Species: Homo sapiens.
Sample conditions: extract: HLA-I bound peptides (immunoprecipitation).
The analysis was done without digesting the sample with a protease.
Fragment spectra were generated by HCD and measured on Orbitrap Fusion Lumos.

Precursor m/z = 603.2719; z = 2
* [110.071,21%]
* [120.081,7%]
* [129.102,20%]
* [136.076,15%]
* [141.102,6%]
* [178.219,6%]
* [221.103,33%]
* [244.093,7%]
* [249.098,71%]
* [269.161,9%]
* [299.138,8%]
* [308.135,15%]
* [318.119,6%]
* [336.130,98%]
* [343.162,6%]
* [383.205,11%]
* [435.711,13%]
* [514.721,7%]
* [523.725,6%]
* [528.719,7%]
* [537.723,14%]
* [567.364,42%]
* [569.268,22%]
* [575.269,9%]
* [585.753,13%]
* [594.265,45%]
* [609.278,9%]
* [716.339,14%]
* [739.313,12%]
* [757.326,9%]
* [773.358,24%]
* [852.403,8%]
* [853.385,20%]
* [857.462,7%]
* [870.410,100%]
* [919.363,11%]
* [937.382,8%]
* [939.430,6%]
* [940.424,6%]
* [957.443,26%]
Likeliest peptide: [-17.0265]-QHSPGFGENHL, 99%
PTMs: cyclisation to pyroglutamate on the N-terminus
Elemental formula: C53H72N16O17
Calculated monoisotopic mass: 1204.5261 Da
Matched intensity: 77%
Bond coverage: 8 of 10
Protein match: von Willebrand factor A domain-containing protein 5A (VWA5A, O00534)
Position in protein: 671-681
Measured neutral mass: 1204.529 Da
Annotated peaks: {"269.161": "y2 +HL", "383.205": "y3 +N", "569.268": "y5 +GE", "716.339": "y6 +F", "773.358": "y7 +G", "870.410": "y8 +P", "435.711": "y8++", "957.443": "y9 +S", "249.098": "b2 +[-17.0265]-QH", "336.130": "b3 +S", "937.382": "b9", "537.723": "b10++ +H", "852.403": "y8-H2O", "853.385": "y8-NH3", "939.430": "y9-H2O", "940.424": "y9-NH3", "318.119": "b3-H2O", "919.363": "b9-H2O", "528.719": "b10-H2O++", "221.103": "a2", "308.135": "a3", "594.265": "precursor-H2O++", "244.093": "int EN", "110.071": "imm H", "120.081": "imm F"}